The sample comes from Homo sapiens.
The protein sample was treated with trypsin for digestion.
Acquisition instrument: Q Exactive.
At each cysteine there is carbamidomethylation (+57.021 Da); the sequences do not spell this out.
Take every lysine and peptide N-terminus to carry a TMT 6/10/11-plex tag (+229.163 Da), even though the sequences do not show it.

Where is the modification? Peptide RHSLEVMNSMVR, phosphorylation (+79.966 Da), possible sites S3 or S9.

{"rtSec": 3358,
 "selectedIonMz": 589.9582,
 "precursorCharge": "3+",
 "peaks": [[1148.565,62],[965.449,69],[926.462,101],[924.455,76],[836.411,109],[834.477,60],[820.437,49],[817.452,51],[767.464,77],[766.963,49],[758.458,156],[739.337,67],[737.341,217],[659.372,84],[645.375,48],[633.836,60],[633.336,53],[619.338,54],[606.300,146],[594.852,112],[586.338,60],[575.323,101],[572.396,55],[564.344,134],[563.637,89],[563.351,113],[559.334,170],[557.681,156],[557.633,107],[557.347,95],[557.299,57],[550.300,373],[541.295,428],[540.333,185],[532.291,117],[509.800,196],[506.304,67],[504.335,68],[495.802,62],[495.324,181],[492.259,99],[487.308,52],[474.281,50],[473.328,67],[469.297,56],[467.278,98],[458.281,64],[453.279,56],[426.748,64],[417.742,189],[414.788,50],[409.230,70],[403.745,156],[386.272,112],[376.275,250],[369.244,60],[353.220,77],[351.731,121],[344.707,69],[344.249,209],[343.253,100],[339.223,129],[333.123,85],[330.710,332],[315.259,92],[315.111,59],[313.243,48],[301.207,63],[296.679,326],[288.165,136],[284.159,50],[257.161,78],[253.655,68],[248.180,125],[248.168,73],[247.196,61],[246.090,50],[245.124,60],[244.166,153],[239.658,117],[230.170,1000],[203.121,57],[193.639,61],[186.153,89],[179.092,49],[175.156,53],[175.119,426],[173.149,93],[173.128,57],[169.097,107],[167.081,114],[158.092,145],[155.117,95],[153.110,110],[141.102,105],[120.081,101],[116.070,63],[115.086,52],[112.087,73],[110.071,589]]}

The answer is S3, corresponding to RHS(ph)LEVMNSMVR. The fragment evidence, y5 at 606.300, y6 at 737.341 and y7 at 836.411, agrees with S3 but not with S9.

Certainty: confident
Marked peaks:
110.07 H immonium
112.09 R-NH3 immonium
158.09 y1-NH3
175.12 y1
193.64 b1++
203.12 y3++
230.17 intact tag
253.66 b2-NH3++
257.16 y2-NH3
296.68 b3-H3PO4++
315.11 internal MNS-H2O
333.12 internal MNS
353.22 b4-H3PO4++
386.27 b1
417.74 b5-H3PO4++
467.28 b6-H3PO4++
492.26 y4
506.30 b2-NH3
557.30 precursor-H3PO4+++
557.63 precursor-H3PO4+++ 13C
606.30 y5
633.34 b9-H3PO4++
633.84 b9-H3PO4++ 13C
737.34 y6
739.34 b10-NH3++
834.48 b5-H3PO4
836.41 y7
965.45 y8